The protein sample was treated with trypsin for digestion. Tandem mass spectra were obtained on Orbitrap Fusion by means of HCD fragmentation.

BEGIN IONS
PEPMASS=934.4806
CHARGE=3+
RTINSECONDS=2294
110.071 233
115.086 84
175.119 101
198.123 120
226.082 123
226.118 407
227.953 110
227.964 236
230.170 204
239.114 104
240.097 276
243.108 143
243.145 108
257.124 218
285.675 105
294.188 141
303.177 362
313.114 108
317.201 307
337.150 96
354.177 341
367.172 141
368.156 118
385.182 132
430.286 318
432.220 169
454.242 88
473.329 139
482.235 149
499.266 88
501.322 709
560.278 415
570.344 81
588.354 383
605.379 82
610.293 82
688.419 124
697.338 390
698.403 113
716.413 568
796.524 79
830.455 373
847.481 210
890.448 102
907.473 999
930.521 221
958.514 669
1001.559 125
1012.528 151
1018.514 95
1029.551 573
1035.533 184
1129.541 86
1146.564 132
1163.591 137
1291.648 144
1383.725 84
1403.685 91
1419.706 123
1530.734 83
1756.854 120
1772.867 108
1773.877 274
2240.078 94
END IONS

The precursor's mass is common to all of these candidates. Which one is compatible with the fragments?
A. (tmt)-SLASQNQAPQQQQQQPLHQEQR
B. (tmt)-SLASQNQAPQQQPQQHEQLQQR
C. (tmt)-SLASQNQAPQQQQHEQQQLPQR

Answer A: (tmt)-SLASQNQAPQQQQQQPLHQEQR. A count of matched b and y ions gives 20 for A, 14 for B and 14 for C.

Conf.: very high, 99%
Fragment annotation: 175.12 is y(1), 303.18 is y(2), 432.22 is y(3), 560.28 is y(4), 697.34 is y(5), 907.47 is y(7), 454.24 is y(7)++, 1035.53 is y(8), 1163.59 is y(9), 1291.65 is y(10), 1419.71 is y(11), 1772.87 is y(14), 317.20 is b(1), 430.29 is b(2), 501.32 is b(3), 588.35 is b(4), 716.41 is b(5), 830.46 is b(6), 958.51 is b(7), 1029.55 is b(8), 890.45 is y(7)-NH3, 1018.51 is y(8)-NH3, 1146.56 is y(9)-NH3, 1530.73 is y(12)-NH3, 570.34 is b(4)-H2O, 698.40 is b(5)-H2O, 1012.53 is b(8)-NH3, 473.33 is a(3), 688.42 is a(5), 930.52 is a(7), 1001.56 is a(8), 198.12 is PQ-CO internal, 226.12 is PQ internal, 243.11 is QN internal, 257.12 is QQ internal, 354.18 is PQQ internal, 385.18 is QQQ internal, 482.24 is PQQQ internal, 610.29 is PQQQQ internal, 110.07 is imm. H, 230.17 is whole tag